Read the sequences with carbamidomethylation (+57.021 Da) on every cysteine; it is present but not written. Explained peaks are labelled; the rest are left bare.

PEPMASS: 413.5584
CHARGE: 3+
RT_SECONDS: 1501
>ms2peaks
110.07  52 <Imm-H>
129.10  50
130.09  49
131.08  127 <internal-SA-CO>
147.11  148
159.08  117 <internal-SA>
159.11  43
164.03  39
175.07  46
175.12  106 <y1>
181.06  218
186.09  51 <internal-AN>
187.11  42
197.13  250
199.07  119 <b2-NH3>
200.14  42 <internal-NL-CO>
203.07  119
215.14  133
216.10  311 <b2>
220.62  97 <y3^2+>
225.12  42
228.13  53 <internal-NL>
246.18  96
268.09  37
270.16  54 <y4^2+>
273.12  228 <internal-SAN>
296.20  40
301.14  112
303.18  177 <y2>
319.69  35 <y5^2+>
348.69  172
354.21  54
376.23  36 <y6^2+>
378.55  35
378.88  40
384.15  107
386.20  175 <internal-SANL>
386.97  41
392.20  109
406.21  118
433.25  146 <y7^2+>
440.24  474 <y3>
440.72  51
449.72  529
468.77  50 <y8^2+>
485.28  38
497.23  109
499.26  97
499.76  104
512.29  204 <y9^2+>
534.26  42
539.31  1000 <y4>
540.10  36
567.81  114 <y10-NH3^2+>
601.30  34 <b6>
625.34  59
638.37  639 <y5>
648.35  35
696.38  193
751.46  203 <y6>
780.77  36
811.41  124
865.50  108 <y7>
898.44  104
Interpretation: SQSANLVVHQR
Confidence: 99%
PTMs: none; Elemental formula: C51H87N19O17; Calculated mass: 1237.6527 Da; Explained intensity: 56%; From protein: Zinc finger protein 35 (ZNF35, P13682); Organism: Homo sapiens; Precursor neutral mass: 1237.653 Da; Residues the ladder does not order: S1-Q2

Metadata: The sample analysed here came from Homo sapiens. MS2 fragmentation method: HCD.